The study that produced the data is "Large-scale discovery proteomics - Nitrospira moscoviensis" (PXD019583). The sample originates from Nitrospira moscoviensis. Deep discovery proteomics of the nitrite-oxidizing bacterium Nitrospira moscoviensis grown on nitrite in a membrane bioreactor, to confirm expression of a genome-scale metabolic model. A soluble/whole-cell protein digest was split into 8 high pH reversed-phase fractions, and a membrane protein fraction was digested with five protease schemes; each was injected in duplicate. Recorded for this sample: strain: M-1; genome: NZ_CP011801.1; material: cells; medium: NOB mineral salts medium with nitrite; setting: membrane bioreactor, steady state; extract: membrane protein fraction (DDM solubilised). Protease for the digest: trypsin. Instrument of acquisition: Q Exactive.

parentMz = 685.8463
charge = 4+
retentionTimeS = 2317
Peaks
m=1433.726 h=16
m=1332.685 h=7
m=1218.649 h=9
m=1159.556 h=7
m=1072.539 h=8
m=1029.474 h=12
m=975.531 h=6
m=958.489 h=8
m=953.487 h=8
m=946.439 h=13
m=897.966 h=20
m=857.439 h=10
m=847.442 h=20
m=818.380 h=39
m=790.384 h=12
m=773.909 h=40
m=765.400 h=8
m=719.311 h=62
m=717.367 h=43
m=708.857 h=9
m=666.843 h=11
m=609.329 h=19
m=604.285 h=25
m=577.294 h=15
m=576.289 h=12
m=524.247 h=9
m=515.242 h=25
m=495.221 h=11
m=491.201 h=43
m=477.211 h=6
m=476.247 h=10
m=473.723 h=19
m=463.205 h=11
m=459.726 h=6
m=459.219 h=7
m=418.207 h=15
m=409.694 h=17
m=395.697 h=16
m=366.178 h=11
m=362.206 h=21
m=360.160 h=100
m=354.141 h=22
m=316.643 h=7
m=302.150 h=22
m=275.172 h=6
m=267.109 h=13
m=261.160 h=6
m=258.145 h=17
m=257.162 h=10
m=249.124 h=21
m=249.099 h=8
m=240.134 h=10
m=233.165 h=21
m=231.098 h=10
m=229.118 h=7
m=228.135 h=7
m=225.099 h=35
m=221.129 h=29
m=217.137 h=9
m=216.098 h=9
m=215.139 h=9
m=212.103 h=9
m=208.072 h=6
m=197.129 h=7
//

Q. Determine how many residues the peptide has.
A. Peptide length = 23 residues.

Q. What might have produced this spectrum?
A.
  SHEHIDVQTFITDLERELTNSQK, 99%

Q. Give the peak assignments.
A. 275.172 is y(2) | 362.206 is y(3) | 476.247 is y(4) | 577.294 is y(5) | 975.531 is y(8) | 609.329 is y(10)++ | 1332.685 is y(11) | 666.843 is y(11)++ | 1433.726 is y(12) | 717.367 is y(12)++ | 773.909 is y(13)++ | 847.442 is y(14)++ | 897.966 is y(15)++ | 225.099 is b(2) | 354.141 is b(3) | 491.201 is b(4) | 604.285 is b(5) | 719.311 is b(6) | 360.160 is b(6)++ | 818.380 is b(7) | 409.694 is b(7)++ | 946.439 is b(8) | 473.723 is b(8)++ | 524.247 is b(9)++ | 257.162 is y(2)-H2O | 258.145 is y(2)-NH3 | 459.219 is y(4)-NH3 | 958.489 is y(8)-NH3 | 708.857 is y(12)-NH3++ | 765.400 is y(13)-NH3++ | 953.487 is y(16)-NH3++ | 1029.474 is b(9)-H2O | 515.242 is b(9)-H2O++ | 463.205 is a(4) | 576.289 is a(5) | 790.384 is a(7) | 197.129 is int IT-H2O | 215.139 is int IT | 216.098 is int TN | 221.129 is int TF-CO | 228.135 is int VQ | 229.118 is int ID | 233.165 is int FI-CO | 249.099 is int HE-H2O | 249.124 is int TF | 261.160 is int FI | 267.109 is int HE | 366.178 is int HID | 495.221 is int EHID